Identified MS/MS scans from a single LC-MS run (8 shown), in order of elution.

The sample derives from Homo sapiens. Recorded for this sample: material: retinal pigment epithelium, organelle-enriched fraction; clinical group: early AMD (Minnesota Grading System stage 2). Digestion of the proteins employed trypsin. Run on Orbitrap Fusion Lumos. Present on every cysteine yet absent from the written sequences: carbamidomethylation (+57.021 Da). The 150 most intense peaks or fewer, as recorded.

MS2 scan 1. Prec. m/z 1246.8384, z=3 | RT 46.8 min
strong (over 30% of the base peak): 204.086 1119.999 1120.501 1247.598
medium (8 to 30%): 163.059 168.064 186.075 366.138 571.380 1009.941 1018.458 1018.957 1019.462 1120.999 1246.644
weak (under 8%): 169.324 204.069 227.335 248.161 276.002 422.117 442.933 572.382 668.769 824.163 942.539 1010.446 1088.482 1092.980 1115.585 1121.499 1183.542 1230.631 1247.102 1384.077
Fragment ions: 248.161: y2 +TK, 571.380: y5 +PLI, 942.539: y8 +SFH, 422.117: b3 +CNM[+15.9949], 168.064: HexNAc-2H2O, 186.075: HexNAc-H2O, 204.086: HexNAc, 366.138: HexHexNAc, 1018.458: Y0^2+, 1119.999: Y1^2+, 572.382: y5 M+1, 1018.957: Y0^2+ M+1, 1019.462: Y0^2+ M+2, 1120.501: Y1^2+ M+1, 1120.999: Y1^2+ M+2, 1121.499: Y1^2+ M+3
Match: CNM[+15.9949]IN[+1702.5813]GTDGDSFHPLITK
Match probability: 0.90
Chemical formula: C149H240N26O80S2 | Explained intensity: 53%

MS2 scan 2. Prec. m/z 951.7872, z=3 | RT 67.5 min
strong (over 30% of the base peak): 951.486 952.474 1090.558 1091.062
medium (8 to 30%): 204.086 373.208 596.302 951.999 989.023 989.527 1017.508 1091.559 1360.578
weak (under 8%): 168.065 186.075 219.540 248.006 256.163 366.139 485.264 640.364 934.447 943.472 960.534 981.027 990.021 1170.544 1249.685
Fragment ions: 373.208: y3 +PEK, 640.364: y6 +GPL, 1017.508: y9 +TFE, 256.163: b3 +ALA, 960.534: b9, 943.472: b9-17, 596.302: b11-17^2+, 168.065: HexNAc-2H2O, 186.075: HexNAc-H2O, 204.086: HexNAc, 366.139: HexHexNAc, 989.023: Y0^2+, 1090.558: Y1^2+, 989.527: Y0^2+ M+1, 990.021: Y0^2+ M+2, 1091.062: Y1^2+ M+1, 1091.559: Y1^2+ M+2
Match: ALAYGEKNLTFEGPLPEK carrying about 876 Da of N-glycan of unsettled composition
Match probability: 0.90

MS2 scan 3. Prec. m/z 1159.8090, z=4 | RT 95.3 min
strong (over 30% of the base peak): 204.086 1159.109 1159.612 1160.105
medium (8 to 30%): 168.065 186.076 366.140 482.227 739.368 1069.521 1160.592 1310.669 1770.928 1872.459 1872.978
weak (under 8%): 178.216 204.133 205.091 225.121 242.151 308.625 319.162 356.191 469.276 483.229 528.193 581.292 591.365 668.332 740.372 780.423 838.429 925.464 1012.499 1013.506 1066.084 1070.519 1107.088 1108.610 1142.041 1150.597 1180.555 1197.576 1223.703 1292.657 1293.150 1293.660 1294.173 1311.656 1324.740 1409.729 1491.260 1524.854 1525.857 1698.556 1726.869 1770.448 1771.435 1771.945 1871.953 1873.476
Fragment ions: 204.133: y2 +GK, 319.162: y3 +D, 482.227: y4 +Y, 581.292: y5 +V, 668.332: y6 +S, 739.368: y7 +A, 838.429: y8 +V, 925.464: y9 +S, 1012.499: y10 +S, 1069.521: y11 +G, 1197.576: y12 +Q, 1310.669: y13 +L, 1409.729: y14 +V, 242.151: b2 +IQ, 356.191: b3 +N, 469.276: b4 +I, 1223.703: b11, 1324.740: b12 +T, 1524.854: b14 +TV, 1180.555: y12-17, 1292.657: y13-18, 225.121: b2-17, 780.423: b7-18, 1107.088: b21-17^2+, 168.065: HexNAc-2H2O, 186.076: HexNAc-H2O, 204.086: HexNAc, 366.140: HexHexNAc, 528.193: Hex2HexNAc, 1770.448: Y0^2+, 1871.953: Y1^2+, 205.091: HexNAc M+1, 483.229: y4 M+1, 740.372: y7 M+1, 1013.506: y10 M+1, 1070.519: y11 M+1, 1293.660: y13-18 M+1, 1525.857: b14 M+1, 1872.459: Y1^2+ M+1
Match: IQNILSEKPTVTTVYANN[+1095.3966]GSVLQGSSVASVYDGK picked at isotope +1
Match probability: 0.90
Chemical formula: C196H320N44O84 | Explained intensity: 50%

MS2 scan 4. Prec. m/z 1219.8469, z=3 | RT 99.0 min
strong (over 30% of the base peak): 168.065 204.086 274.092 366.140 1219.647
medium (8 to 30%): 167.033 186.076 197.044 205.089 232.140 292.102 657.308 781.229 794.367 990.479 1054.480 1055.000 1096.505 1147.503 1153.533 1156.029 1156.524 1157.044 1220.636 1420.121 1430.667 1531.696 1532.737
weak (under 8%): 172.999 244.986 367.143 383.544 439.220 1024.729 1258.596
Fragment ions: 232.140: y2 +GR, 657.308: y5 +YFD, 794.367: y6 +H, 990.479: y8 +PV, 1153.533: y9 +Y, 1430.667: y11 +YN, 1531.696: y12 +T, 168.065: HexNAc-2H2O, 186.076: HexNAc-H2O, 204.086: HexNAc, 274.092: NeuAc-H2O, 292.102: NeuAc, 366.140: HexHexNAc, 1054.480: Y0^2+, 1156.029: Y1^2+, 205.089: HexNAc M+1, 367.143: HexHexNAc M+1, 1156.524: Y1^2+ M+1
Match: YSLN[+1548.5448]VTYNYPVHYFDGR picked at isotope +1
Match probability: 0.90
Chemical formula: C158H230N28O71 | Explained intensity: 65%

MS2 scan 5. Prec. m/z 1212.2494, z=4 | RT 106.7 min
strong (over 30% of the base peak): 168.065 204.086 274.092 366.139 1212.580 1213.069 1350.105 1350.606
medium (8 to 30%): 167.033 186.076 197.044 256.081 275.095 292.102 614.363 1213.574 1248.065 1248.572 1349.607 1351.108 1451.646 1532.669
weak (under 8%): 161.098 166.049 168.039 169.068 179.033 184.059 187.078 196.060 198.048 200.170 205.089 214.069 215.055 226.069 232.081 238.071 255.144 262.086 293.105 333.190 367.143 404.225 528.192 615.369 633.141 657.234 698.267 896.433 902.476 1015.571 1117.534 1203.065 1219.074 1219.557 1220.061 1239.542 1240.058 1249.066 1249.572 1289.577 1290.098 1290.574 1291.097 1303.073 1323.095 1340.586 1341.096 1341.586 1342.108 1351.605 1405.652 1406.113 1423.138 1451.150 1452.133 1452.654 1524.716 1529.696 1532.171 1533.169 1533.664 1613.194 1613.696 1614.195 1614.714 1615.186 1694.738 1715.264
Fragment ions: 333.190: y2 +WK, 404.225: y3 +A, 614.363: y5 +PL, 1015.571: y8 +LCK, 1117.534: y18^2+, 262.086: b2 +TC, 168.065: HexNAc-2H2O, 186.076: HexNAc-H2O, 204.086: HexNAc, 366.139: HexHexNAc, 528.192: Hex2HexNAc, 1248.065: Y0^2+, 1349.607: Y1^2+, 1451.150: Y2^2+, 1532.171: Y3^2+, 1613.194: Y4^2+, 169.068: HexNAc-2H2O M+1, 187.078: HexNAc-H2O M+1, 205.089: HexNAc M+1, 367.143: HexHexNAc M+1, 615.369: y5 M+1, 1248.572: Y0^2+ M+1, 1249.066: Y0^2+ M+2, 1249.572: Y0^2+ M+3, 1350.105: Y1^2+ M+1, 1350.606: Y1^2+ M+2, 1351.108: Y1^2+ M+3, 1451.646: Y2^2+ M+1, 1532.669: Y3^2+ M+1, 1533.169: Y3^2+ M+2, 1533.664: Y3^2+ M+3, 1613.696: Y4^2+ M+1, 1614.195: Y4^2+ M+2
Match: TCPLDEFQCNNTLCKPLAWK with an N-glycan of about 2351 Da, composition not settled
Match probability: 0.90

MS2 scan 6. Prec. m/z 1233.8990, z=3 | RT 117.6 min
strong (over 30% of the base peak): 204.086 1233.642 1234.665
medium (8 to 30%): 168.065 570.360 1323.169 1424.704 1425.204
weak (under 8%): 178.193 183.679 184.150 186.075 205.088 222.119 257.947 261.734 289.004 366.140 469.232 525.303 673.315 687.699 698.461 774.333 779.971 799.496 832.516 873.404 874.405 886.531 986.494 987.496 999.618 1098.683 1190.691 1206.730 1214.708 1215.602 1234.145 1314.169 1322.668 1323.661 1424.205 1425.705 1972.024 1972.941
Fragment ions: 570.360: y5, 698.461: y6 +K, 799.496: y7 +T, 886.531: y8 +S, 999.618: y9 +L, 1098.683: y10 +V, 1972.024: y17, 986.494: y17^2+, 673.315: b6, 168.065: HexNAc-2H2O, 186.075: HexNAc-H2O, 204.086: HexNAc, 366.140: HexHexNAc, 1322.668: Y0^2+, 1424.205: Y1^2+, 205.088: HexNAc M+1, 1323.169: Y0^2+ M+1, 1323.661: Y0^2+ M+2, 1424.704: Y1^2+ M+1, 1425.204: Y1^2+ M+2, 1425.705: Y1^2+ M+3
Match: TSQEN[+1054.3700]ISFETMYDVLSTKPVLNK picked at isotope +1
Match probability: 0.90
Chemical formula: C156H252N30O70S | Explained intensity: 37%

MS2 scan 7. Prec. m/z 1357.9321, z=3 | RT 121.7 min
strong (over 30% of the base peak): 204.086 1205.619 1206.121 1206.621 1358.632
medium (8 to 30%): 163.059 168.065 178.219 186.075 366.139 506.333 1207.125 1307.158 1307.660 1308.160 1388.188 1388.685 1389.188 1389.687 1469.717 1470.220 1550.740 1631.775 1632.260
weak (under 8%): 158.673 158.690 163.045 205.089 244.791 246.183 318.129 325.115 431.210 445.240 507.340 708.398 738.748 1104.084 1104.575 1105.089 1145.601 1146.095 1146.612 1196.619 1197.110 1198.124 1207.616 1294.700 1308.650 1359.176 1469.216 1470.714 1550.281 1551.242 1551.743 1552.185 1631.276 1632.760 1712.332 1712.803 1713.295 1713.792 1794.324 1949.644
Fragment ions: 246.183: y2 +VK, 506.333: y4 +FL, 708.398: y6 +SD, 318.129: b3 +STE, 431.210: b4 +I, 168.065: HexNAc-2H2O, 186.075: HexNAc-H2O, 204.086: HexNAc, 366.139: HexHexNAc, 1104.084: Y0^2+, 1205.619: Y1^2+, 1307.158: Y2^2+, 1388.188: Y3^2+, 1469.216: Y4^2+, 205.089: HexNAc M+1, 507.340: y4 M+1, 1206.121: Y1^2+ M+1, 1206.621: Y1^2+ M+2, 1207.125: Y1^2+ M+3, 1307.660: Y2^2+ M+1, 1308.160: Y2^2+ M+2, 1308.650: Y2^2+ M+3, 1388.685: Y3^2+ M+1, 1389.188: Y3^2+ M+2, 1389.687: Y3^2+ M+3, 1469.717: Y4^2+ M+1, 1470.220: Y4^2+ M+2, 1470.714: Y4^2+ M+3
Match: STEILQDLTDRN[+1864.6342]ISDFLVK
Match probability: 0.90
Chemical formula: C166H275N27O89 | Explained intensity: 72%

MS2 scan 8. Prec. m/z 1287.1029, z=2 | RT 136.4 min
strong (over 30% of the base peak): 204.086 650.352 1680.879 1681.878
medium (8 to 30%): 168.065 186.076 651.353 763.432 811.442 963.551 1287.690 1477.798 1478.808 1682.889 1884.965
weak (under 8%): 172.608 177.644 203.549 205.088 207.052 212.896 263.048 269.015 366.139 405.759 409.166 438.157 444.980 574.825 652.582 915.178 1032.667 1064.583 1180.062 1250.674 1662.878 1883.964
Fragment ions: 650.352: y6, 763.432: y7 +L, 963.551: y9 +SL, 1064.583: y10 +T, 1250.674: y11 +W, 811.442: b7-17, 168.065: HexNAc-2H2O, 186.076: HexNAc-H2O, 204.086: HexNAc, 366.139: HexHexNAc, 1477.798: Y0, 1680.879: Y1, 1883.964: Y2, 205.088: HexNAc M+1, 651.353: y6 M+1, 1478.808: Y0 M+1, 1681.878: Y1 M+1, 1682.889: Y1 M+2, 1884.965: Y2 M+1
Match: LN[+1095.3966]WTSLLPASFTK
Match probability: 0.90
Chemical formula: C112H177N19O49 | Explained intensity: 85%